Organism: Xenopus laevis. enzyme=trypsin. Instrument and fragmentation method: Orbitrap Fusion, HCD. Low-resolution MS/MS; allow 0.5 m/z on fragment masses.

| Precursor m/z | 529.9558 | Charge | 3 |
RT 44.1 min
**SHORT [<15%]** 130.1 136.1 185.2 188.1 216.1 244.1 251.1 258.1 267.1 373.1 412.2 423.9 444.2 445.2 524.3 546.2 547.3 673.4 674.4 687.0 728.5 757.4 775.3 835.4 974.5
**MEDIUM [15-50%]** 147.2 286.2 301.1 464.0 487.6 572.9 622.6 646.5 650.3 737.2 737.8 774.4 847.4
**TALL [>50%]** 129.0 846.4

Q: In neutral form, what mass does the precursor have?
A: That works out to 1586.846 Da: (m/z − 1.00728) × 3.

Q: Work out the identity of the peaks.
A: 147.2 [y1], 244.1 [y2], 301.1 [y3], 464.0 [y4], 650.3 [y5], 846.4 [y7], 423.9 [y7++], 974.5 [y8], 487.6 [y8++], 572.9 [y10++], 622.6 [y11++], 687.0 [y12++], 737.8 [y13++], 216.1 [b2], 444.2 [b4], 129.0 [y1-H2O], 728.5 [y13-H2O++], 188.1 [a2], 524.3 [parent-H2O+++], 136.1 [immonium Y]

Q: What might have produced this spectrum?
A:
* NTEVGLKPVWYGPK 0.99